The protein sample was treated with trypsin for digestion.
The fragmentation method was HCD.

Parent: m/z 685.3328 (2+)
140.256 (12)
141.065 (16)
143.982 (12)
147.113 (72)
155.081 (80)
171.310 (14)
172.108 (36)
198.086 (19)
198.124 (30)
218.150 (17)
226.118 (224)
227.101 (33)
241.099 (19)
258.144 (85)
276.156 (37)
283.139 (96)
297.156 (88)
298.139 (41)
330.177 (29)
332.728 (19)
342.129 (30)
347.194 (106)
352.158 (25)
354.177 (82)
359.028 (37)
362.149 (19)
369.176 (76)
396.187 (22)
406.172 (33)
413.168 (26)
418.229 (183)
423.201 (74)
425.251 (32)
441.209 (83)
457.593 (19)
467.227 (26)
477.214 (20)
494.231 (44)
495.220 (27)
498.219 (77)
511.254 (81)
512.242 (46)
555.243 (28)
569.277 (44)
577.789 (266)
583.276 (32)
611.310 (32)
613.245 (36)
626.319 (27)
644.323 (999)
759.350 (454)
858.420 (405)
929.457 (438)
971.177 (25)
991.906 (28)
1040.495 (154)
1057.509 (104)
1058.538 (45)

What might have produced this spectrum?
{"ASGPQAVDPEAAEK": "high, 99%"}

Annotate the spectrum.
141.065 b2-H2O, 147.113 y1, 155.081 internal GP, 198.086 b3-H2O, 198.124 internal PQ-CO, 226.118 internal PQ, 227.101 internal PE, 258.144 y2-H2O, 276.156 y2, 283.139 internal GPQ, 297.156 internal PQA, 298.139 internal PEA, 342.129 internal DPE, 347.194 y3, 354.177 internal GPQA, 369.176 internal PEAA, 413.168 internal DPEA, 418.229 y4, 423.201 b5-H2O, 441.209 b5, 494.231 b6-H2O, 495.220 b6-NH3, 498.219 internal PEAAE, 511.254 internal PQAVD, 512.242 b6, 569.277 y11-NH3²⁺, 577.789 y11²⁺, 611.310 b7, 626.319 y6-H2O, 644.323 y6, 759.350 y7, 858.420 y8, 929.457 y9, 1040.495 y10-NH3, 1057.509 y10